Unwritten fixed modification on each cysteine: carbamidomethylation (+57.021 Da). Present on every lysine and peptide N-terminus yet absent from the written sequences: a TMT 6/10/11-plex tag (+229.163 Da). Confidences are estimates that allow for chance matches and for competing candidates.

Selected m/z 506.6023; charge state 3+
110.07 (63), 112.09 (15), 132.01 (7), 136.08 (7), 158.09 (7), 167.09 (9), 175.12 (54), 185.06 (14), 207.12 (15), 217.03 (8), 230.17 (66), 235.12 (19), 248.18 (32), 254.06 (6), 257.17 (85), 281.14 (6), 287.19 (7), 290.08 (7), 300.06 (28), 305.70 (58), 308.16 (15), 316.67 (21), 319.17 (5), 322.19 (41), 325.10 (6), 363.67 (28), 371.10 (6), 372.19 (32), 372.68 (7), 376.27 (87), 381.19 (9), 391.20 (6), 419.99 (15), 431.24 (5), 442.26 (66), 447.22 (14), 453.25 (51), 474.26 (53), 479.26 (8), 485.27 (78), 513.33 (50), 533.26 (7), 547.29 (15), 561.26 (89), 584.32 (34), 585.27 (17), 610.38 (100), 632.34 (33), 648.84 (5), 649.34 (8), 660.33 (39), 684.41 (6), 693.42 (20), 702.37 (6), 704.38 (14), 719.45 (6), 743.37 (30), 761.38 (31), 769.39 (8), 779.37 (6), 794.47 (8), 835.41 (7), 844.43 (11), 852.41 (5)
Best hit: GCNVTM[Oxidation]PHK
Confidence in the match: 0.99
Calculated mass: 1516.7896 Da; Precursor error: -3.0 ppm; Explained intensity: 56%; Bond coverage: 8 of 8; Measured neutral mass: 1516.785 Da
Assigned peaks: {"376.27": "y1", "513.33": "y2", "257.17": "y2(2+)", "610.38": "y3", "305.70": "y3(2+)", "287.19": "b1", "447.22": "b2", "561.26": "b3", "660.33": "b4", "761.38": "b5", "693.42": "y4-CH4SO", "794.47": "y5-CH4SO", "743.37": "b5-H2O", "533.26": "a3", "632.34": "a4", "485.27": "prec-CH4SO(3+)", "207.12": "internal PH-CO", "235.12": "internal PH", "110.07": "imm(H)", "230.17": "whole tag"}

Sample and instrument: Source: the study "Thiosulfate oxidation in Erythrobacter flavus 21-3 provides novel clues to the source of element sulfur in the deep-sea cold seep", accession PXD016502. The sample analysed here came from Qipengyuania flava. Protease for the digest: trypsin. The spectra come from Q Exactive Plus, and fragmentation was by HCD.